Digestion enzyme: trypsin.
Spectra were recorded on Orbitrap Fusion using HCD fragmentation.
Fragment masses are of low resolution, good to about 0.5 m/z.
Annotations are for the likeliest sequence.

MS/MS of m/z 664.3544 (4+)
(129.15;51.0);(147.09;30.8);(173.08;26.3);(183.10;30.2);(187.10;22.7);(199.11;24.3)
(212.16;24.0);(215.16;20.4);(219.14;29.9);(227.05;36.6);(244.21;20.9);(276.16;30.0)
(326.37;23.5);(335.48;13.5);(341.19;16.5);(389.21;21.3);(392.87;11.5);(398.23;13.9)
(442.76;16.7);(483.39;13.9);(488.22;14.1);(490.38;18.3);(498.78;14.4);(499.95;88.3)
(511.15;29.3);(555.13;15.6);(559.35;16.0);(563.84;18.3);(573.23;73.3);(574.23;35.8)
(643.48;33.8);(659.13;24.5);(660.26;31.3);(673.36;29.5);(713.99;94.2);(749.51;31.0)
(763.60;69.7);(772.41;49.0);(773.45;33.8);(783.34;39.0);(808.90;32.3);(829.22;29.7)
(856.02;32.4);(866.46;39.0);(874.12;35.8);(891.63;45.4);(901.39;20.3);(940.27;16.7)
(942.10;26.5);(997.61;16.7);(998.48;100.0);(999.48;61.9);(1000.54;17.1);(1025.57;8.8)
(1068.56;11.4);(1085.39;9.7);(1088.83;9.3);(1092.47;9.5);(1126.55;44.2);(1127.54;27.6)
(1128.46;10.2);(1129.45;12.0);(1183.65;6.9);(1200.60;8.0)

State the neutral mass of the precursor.
2653.388 Da; that is (m/z − 1.00728) times 4.

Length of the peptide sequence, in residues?
24 amino acid residues.

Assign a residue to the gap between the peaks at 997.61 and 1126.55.
A difference of 128.94 is observed; it matches glutamate (E), residue mass 129.04.

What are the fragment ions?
{"y1 +K": 147.09, "y2 +E": 276.16, "y3 +L": 389.21, "y4 +V": 488.22, "y5 +A": 559.35, "y6 +N": 673.36, "y7 +V": 772.41, "y8 +E": 901.39, "y9 +P": 998.48, "y10 +M": 1129.45, "y20²⁺": 1092.47, "b5": 573.23, "b7 +PI": 783.34, "b8²⁺ +T": 442.76, "b9 +L": 997.61, "b10 +E": 1126.55, "b10²⁺": 563.84, "b11 +G": 1183.65, "b13²⁺ +KD": 713.99, "b14²⁺ +V": 763.60, "b17²⁺ +MPE": 942.10, "y1-H2O": 129.15, "b3-NH3": 341.19, "b15²⁺ or y15²⁺": 829.22, "b5+i": 574.23, "y9+i": 999.48, "b10+i": 1127.54}

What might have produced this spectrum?
NRSNTPITLEGKDVMPEVNAVLEK
Match confidence: very high, 99%

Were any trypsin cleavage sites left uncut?
n = 2; after R2 and K12.